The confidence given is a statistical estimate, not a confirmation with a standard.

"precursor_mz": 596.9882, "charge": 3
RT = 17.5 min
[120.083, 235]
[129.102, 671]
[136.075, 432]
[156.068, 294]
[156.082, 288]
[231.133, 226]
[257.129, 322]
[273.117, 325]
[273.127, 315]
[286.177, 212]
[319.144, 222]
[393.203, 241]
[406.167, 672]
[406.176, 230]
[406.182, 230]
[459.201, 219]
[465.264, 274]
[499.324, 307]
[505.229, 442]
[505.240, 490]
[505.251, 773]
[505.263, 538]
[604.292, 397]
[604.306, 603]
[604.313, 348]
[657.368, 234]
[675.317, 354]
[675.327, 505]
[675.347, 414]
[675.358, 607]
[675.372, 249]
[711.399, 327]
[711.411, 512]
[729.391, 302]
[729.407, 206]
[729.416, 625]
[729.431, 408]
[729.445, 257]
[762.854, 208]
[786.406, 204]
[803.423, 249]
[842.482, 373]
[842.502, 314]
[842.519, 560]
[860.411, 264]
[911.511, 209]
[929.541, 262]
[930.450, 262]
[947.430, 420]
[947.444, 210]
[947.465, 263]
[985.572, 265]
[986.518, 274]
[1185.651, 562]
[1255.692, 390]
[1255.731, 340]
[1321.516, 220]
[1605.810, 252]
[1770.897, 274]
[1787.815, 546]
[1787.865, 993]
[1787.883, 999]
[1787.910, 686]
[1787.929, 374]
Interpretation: KAVTVETLSGQAVVSYH (0.99)
Modifications: none | Elemental formula: C79H129N21O26 | Calculated monoisotopic mass: 1787.9418 Da | Share of listed intensity explained: 28% | Organism: Homo sapiens | Precursor neutral mass: 1787.943 Da
Peak assignments:
[120.083, 235] unassigned
[129.102, 671] unassigned
[136.075, 432] imm Y
[156.068, 294] unassigned
[156.082, 288] unassigned
[231.133, 226] unassigned
[257.129, 322] unassigned
[273.117, 325] unassigned
[273.127, 315] unassigned
[286.177, 212] int. VVS
[319.144, 222] y2
[393.203, 241] y7-H2O²⁺
[406.167, 672] unassigned
[406.176, 230] y3
[406.182, 230] unassigned
[459.201, 219] unassigned
[465.264, 274] b9²⁺
[499.324, 307] b5
[505.229, 442] unassigned
[505.240, 490] y4
[505.251, 773] unassigned
[505.263, 538] unassigned
[604.292, 397] unassigned
[604.306, 603] y5
[604.313, 348] unassigned
[657.368, 234] unassigned
[675.317, 354] unassigned
[675.327, 505] unassigned
[675.347, 414] y6
[675.358, 607] unassigned
[675.372, 249] unassigned
[711.399, 327] b7-H2O
[711.411, 512] unassigned
[729.391, 302] unassigned
[729.407, 206] unassigned
[729.416, 625] b7
[729.431, 408] unassigned
[729.445, 257] unassigned
[762.854, 208] unassigned
[786.406, 204] y15-H2O²⁺
[803.423, 249] unassigned
[842.482, 373] unassigned
[842.502, 314] b8
[842.519, 560] unassigned
[860.411, 264] y8
[911.511, 209] b9-H2O
[929.541, 262] b9
[930.450, 262] y9-NH3
[947.430, 420] unassigned
[947.444, 210] unassigned
[947.465, 263] y9
[985.572, 265] unassigned
[986.518, 274] unassigned
[1185.651, 562] b12
[1255.692, 390] unassigned
[1255.731, 340] unassigned
[1321.516, 220] unassigned
[1605.810, 252] unassigned
[1770.897, 274] unassigned
[1787.815, 546] unassigned
[1787.865, 993] unassigned
[1787.883, 999] unassigned
[1787.910, 686] unassigned
[1787.929, 374] unassigned

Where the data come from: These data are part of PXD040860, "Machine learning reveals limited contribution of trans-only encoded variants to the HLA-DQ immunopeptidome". Sample organism: Homo sapiens. Conditions of this sample: run type: fraction series; strain: IHW09052; material: HLA-homozygous B lymphoblastoid cells; medium: RPMI with 15% fetal bovine serum and sodium pyruvate; extract: HLA-DQ-bound peptides (SPVL3 antibody affinity eluate); fraction: RP-HPLC fraction 20. Digestion enzyme: none used. The instrument used was TripleTOF 5600.